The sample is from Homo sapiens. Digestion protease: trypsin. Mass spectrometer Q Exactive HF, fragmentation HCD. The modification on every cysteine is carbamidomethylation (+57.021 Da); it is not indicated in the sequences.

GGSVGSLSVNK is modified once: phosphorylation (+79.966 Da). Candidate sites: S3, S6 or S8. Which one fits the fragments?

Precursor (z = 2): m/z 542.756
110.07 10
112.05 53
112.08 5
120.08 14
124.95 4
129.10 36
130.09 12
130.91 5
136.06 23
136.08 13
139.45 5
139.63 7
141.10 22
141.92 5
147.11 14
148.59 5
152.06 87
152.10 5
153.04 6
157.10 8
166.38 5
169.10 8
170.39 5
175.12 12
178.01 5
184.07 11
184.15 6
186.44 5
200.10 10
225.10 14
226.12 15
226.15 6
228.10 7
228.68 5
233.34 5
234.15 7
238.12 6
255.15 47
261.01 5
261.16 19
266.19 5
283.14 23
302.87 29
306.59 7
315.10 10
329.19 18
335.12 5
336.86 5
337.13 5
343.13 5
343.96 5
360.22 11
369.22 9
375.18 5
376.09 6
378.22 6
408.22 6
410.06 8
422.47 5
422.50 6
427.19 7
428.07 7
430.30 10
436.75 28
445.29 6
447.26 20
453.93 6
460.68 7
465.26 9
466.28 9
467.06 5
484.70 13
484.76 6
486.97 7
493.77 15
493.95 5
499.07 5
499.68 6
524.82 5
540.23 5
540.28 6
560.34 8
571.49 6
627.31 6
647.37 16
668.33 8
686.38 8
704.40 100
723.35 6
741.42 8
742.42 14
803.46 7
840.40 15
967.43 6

Answer: S3 (GGS[Phospho]VGSLSVNK). With the modification on S3 there is a fit to y6 at 647.37, y7 at 704.40 and y8 at 803.46; with it on S6 there is not. The site that agrees with y4 at 447.26, y6 at 647.37 and y7 at 704.40 is S3 and not S8.

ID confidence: near certain, 99%
Matched peaks:
* 129.10 = y1-H2O
* 130.09 = y1-NH3
* 147.11 = y1
* 184.07 = b3-H3PO4
* 261.16 = y2
* 283.14 = b4-H3PO4
* 360.22 = y3
* 427.19 = b6-H3PO4
* 436.75 = y9-H3PO4++
* 447.26 = y4
* 465.26 = y10-H3PO4++
* 493.77 = parent-H3PO4++
* 540.28 = b7-H3PO4
* 560.34 = y5
* 627.31 = b8-H3PO4
* 647.37 = y6
* 686.38 = y7-H2O
* 704.40 = y7
* 803.46 = y8